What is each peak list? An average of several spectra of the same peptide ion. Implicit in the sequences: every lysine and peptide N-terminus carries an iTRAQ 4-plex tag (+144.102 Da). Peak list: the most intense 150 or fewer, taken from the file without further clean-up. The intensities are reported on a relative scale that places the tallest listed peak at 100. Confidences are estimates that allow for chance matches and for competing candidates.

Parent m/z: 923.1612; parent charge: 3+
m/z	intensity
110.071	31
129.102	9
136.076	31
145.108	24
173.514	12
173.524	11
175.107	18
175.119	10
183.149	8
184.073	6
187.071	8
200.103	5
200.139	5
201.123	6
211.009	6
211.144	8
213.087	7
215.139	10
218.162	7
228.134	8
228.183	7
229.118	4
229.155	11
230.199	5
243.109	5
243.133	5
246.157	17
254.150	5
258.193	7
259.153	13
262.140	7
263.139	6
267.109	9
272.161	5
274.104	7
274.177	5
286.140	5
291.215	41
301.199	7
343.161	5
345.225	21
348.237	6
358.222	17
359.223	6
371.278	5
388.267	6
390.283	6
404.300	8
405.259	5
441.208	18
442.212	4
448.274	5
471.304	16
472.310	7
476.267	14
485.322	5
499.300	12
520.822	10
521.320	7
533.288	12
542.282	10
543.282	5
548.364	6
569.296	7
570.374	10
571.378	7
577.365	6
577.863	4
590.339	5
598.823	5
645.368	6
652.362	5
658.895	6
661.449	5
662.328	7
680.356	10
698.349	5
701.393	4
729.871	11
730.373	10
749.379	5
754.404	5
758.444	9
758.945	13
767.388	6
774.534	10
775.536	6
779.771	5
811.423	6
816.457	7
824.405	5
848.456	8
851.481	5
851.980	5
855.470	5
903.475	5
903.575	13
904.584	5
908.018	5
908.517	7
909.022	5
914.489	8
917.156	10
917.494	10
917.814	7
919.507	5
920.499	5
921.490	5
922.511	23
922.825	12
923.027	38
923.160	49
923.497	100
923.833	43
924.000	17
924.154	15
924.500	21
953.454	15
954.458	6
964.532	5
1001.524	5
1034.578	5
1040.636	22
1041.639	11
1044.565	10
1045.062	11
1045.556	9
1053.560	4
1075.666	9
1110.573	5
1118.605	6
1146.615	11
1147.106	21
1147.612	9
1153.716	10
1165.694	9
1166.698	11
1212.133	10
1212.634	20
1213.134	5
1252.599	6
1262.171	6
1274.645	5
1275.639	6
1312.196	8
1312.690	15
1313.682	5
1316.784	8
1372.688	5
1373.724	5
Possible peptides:
1) TVMGFSGELADAQYLHELLTRK | confident, 99%
Modifications: only the fixed ones
Monoisotopic mass: 2766.4618 Da
Backbone bonds with an ion: 18 of 21
Annotation: 291.215 y1, 548.364 y3, 661.449 y4, 774.534 y5, 903.575 y6, 1040.636 y7, 520.822 y7++, 1153.716 y8, 577.365 y8++, 1316.784 y9, 658.895 y9++, 758.444 y11++, 851.481 y13++, 908.018 y14++, 1044.565 y17++, 1146.615 y19++, 1212.133 y20++, 246.157 b1, 345.225 b2, 476.267 b3, 533.288 b4, 680.356 b5, 767.388 b6, 824.405 b7, 953.454 b8, 1252.599 b11, 1110.573 b19++, 749.379 b6-H2O, 218.162 a1, 448.274 a3, 652.362 a5, 917.156 parent-H2O+++, 923.160 parent+++, 274.104 internal SGE, 110.071 imm. H, 136.076 imm. Y, 145.108 tag ion, 521.320 y7++ isotope, 577.863 y8++ isotope, 758.945 y11++ isotope, 775.536 y5 isotope, 851.980 y13++ isotope, 904.584 y6 isotope, 908.517 y14++ isotope, 909.022 y14++ 2nd isotope, 917.494 parent-H2O+++ isotope, 917.814 parent-H2O+++ 2nd isotope, 923.497 parent+++ isotope, 923.833 parent+++ 2nd isotope, 924.154 parent+++ 3rd isotope, 954.458 b8 isotope, 1041.639 y7 isotope, 1045.062 y17++ isotope, 1045.556 y17++ 2nd isotope, 1147.106 y19++ isotope, 1147.612 y19++ 2nd isotope, 1212.634 y20++ isotope, 1213.134 y20++ 2nd isotope

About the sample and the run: The sample was taken from Plasmodium falciparum. Precursor fragmentation: HCD.